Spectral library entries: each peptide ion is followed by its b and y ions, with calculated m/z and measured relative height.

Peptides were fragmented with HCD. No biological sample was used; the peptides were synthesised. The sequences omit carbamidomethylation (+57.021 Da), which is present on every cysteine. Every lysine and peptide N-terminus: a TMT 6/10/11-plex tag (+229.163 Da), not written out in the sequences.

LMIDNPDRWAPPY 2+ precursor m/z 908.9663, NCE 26
279.1339 12 y2
343.2543 12 b1
376.1867 100 y3
474.2948 12 b2
587.3788 6 b3
702.4058 41 b4
721.3766 29 b10^2+
769.9030 24 b11^2+
789.4042 18 y6
1028.5284 6 b7
1115.5269 18 y9
1441.7460 12 b10

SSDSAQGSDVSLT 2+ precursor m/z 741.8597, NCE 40
120.0655 6 y1
233.1496 9 y2
317.2022 10 b1
404.2343 7 b2
519.2612 84 b3
606.2932 88 b4
677.3303 100 b5
678.3304 18 y7
805.3889 49 b6
806.3890 12 y8
862.4104 18 b7
949.4424 10 b8
1064.4694 60 b9
1163.5377 3 b10
1250.5698 1 b11

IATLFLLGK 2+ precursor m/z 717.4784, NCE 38
343.2543 70 b1
376.2757 33 y1
414.2914 59 b2
433.2972 100 y2
515.3391 77 b3
546.3813 56 y3
628.4232 63 b4
659.4653 41 y4
775.4915 71 b5
806.5338 59 y5
888.5756 53 b6
919.6178 24 y6
1001.6597 21 b7
1020.6655 25 y7
1058.6812 5 b8
1091.7026 42 y8

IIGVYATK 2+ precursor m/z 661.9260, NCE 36
343.2543 100 b1
376.2757 37 y1
456.3383 39 b2
477.3234 38 y2
513.3598 53 b3
548.3605 39 y3
612.4282 45 b4
711.4238 52 y4
775.4915 30 b5
810.4922 12 y5
846.5287 19 b6
867.5137 60 y6
947.5764 9 b7
980.5978 58 y7

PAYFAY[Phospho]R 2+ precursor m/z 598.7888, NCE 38
175.1190 100 y1
327.2230 4 b1
398.2601 54 b2
418.1486 11 y2
489.1857 17 y3
561.3234 79 b3
636.2542 29 y4
708.3918 65 b4
779.4290 65 b5
799.3174 27 y5
870.3546 24 y6

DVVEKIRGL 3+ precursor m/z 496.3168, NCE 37
132.1019 7 y1
189.1234 12 y2
345.1971 32 b1
408.2869 22 y5^2+
444.2656 38 b2
472.8082 5 y6^2+
515.3209 100 b5^2+
522.3423 10 y7^2+
543.3340 19 b3
571.8766 69 y8^2+
672.3766 10 b4
944.6090 2 y6
1043.6775 1 y7

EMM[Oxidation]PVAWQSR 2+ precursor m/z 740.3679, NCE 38
175.1190 58 y1
262.1510 12 y2
359.2128 100 b1
390.2096 12 y3
490.2533 62 b2
576.2889 8 y4
637.2887 19 b3
647.3260 12 y5
746.3944 4 y6
833.4099 4 b5
843.4471 54 y7
904.4470 8 b6

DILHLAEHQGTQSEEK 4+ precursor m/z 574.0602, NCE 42
345.1971 48 b1
354.7157 63 b4^2+
376.2757 74 y1
386.8871 2 b8^3+
411.2578 20 b5^2+
429.5733 4 b9^3+
446.7763 17 b6^2+
448.5805 4 b10^3+
458.2812 67 b2
482.2631 2 b11^3+
505.3183 54 y2
511.2976 24 b7^2+
571.3653 100 b3
579.8271 12 b8^2+
634.3609 17 y3
643.8564 4 b9^2+
672.3671 2 b10^2+
708.4242 21 b4
721.3929 23 y4
722.8909 1 b11^2+
821.5082 7 b5
849.4515 2 y5
892.5453 6 b6
950.4992 1 y6
1007.5207 3 y7
1021.5880 7 b7

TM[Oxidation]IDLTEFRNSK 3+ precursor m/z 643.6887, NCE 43
331.2179 51 b1
367.2296 5 y4^2+
376.2757 76 y1
440.7637 96 y5^2+
463.3078 92 y2
478.2533 14 b2
505.2850 22 y6^2+
555.8089 5 y7^2+
577.3507 63 y3
591.3373 5 b3
612.3509 100 y8^2+
669.8644 10 y9^2+
706.3643 26 b4
726.4064 18 y10^2+
819.4484 9 b5
880.5202 6 y5
920.4960 5 b6
1009.5628 5 y6
1049.5386 8 b7
1110.6105 6 y7
1223.6946 4 y8
1338.7214 5 y9
1352.7081 5 b9

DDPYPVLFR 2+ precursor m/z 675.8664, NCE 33
175.1190 18 y1
322.1874 2 y2
345.1971 12 b1
460.2241 80 b2
557.2769 3 b3
631.3926 4 y5
720.3402 17 b4
891.5087 100 y7
916.4614 11 b6
1006.5356 7 y8
1029.5454 8 b7
1176.6139 3 b8

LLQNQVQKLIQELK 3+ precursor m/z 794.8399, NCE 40
343.2543 100 b1
376.2757 70 y1
456.3383 62 b2
489.3598 52 y2
584.3969 46 b3
618.4024 36 y3
665.4471 11 y7^2+
698.4398 31 b4
705.9453 68 b8^2+
746.4610 64 y4
762.4873 42 b9^2+
779.0106 11 y9^2+
819.0294 25 b10^2+
826.4984 50 b5
843.0399 6 y10^2+
859.5450 49 y5
883.0587 18 b11^2+
900.0614 13 y11^2+
925.5668 34 b6
947.5800 20 b12^2+
964.0907 11 y12^2+
972.6291 32 y6
1004.1219 6 b13^2+
1020.6327 18 y13^2+
1053.6254 28 b7
1329.8870 7 y7
1410.8833 5 b8
1457.9456 7 y8
1523.9674 3 b9
1557.0140 3 y9
1637.0514 2 b10

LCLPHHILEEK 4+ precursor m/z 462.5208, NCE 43
343.2543 40 b1
376.2757 100 y1
411.2381 1 y8^3+
425.7440 36 b5^2+
494.2734 41 b6^2+
499.2976 2 y6^2+
502.2763 4 y10^3+
503.2849 75 b2
505.3183 57 y2
550.8154 8 b7^2+
607.3575 2 b8^2+
616.3690 89 b3
634.3609 35 y3
713.4218 9 b4
747.4450 10 y4
850.4807 82 b5
860.5291 4 y5

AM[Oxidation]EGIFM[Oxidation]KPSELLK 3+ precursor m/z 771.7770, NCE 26
301.2073 33 b1
376.2757 58 y1
448.2427 13 b2
458.2893 9 y6^2+
489.3598 27 y2
577.2853 27 b3
602.4438 35 y3
636.9182 42 y7^2+
699.8799 100 b8^2+
710.4359 22 y8^2+
747.3909 17 b5
748.4063 23 b9^2+
783.9701 24 y9^2+
791.9223 8 b10^2+
818.5185 10 y5
856.4436 19 b11^2+
869.0229 32 y11^2+
894.4592 8 b6
912.9857 15 b12^2+
915.5712 82 y6
933.5442 8 y12^2+
969.5276 13 b13^2+
1007.0619 11 y13^2+